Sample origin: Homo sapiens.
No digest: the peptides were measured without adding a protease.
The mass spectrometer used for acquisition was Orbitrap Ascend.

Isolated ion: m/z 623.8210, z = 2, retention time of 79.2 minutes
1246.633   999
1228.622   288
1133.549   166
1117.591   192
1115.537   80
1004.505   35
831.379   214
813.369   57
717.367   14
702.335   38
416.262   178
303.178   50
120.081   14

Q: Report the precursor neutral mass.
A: M = (m/z − 1.00728) × 2 = 1245.627 Da.

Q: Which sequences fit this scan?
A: {"EPFRWDQRL": 0.99}

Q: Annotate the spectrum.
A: 120.081 -> immonium F, 416.262 -> y3+, 702.335 -> int(PFRWD), 717.367 -> y5+, 813.369 -> b6-H2O+, 831.379 -> b6+, 1115.537 -> b8+, 1117.591 -> y8+, 1246.633 -> precursor+

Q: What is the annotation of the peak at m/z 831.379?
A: The annotation at m/z 831.379 is b6+, which stands for the first 6 residues (EPFRWD), charge 1+.

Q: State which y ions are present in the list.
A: y3, y5 and y8.

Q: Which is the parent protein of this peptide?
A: Integrator complex subunit 6-like (INTS6L, Q5JSJ4), residues 160 to 168 (other genes whose proteins hold it: 1).